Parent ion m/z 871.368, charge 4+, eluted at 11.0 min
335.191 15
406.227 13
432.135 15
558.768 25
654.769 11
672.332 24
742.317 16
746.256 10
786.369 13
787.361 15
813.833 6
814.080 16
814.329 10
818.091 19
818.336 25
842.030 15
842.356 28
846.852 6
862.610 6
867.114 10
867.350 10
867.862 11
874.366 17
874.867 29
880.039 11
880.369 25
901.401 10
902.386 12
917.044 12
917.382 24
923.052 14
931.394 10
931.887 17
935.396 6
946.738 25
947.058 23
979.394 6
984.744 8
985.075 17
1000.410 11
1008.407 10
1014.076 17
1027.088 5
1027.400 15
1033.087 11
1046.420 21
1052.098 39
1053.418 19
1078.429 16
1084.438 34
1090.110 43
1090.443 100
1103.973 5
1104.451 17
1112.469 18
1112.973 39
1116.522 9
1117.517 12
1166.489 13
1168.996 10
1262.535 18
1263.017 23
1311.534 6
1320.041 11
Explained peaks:
335.191 → y3 +STK
406.227 → y4 +A
672.332 → y6 +HE
786.369 → y7 +N
901.401 → y8 +D
1116.522 → y10 +SK
558.768 → y10^2+
874.366 → y16^2+
931.887 → y17^2+ +N(deam)
1000.410 → y18^2+ +H
1112.973 → y20^2+ +PQ
742.317 → y20^3+
1262.535 → y23^2+ +GNQ
842.030 → y23^3+
1320.041 → y24^2+ +D
880.369 → y24^3+
923.052 → y25^3+ +Q
946.738 → y26^3+ +A
985.075 → y27^3+ +D
1014.076 → y28^3+ +S
1033.087 → y29^3+ +G
1052.098 → y30^3+ +G
1090.110 → y31^3+ +N
1103.973 → y20-H2O^2+
1104.451 → y20-NH3^2+
1311.534 → y24-NH3^2+
1112.469 → b12-H2O
1053.418 → b21-NH3^2+
867.114 → p-NH3^4+
842.356 → y23^3+ 13C
874.867 → y16^2+ 13C
1090.443 → y31^3+ 13C
1117.517 → y10 13C
Candidates:
* TLNGGSDAQDGNQPQHN(deam)GESNEDSKDNHEASTK, probability 70%
* TLNGGSDAQDGNQPQHNGESN(deam)EDSKDNHEASTK, probability 20%
* TLNGGSDAQDGNQPQHNGESNEDSKDN(deam)HEASTK, probability 5%
The fragments leave the site open.
Protein: PC4 and SFRS1-interacting protein (PSIP1, O75475); Organism: Homo sapiens; Measured neutral mass: 3481.443 Da

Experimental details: The sample derives from Homo sapiens. Recorded for this sample: strain: LoVo. Proteins were proteolysed with trypsin. Fragmentation mode: HCD.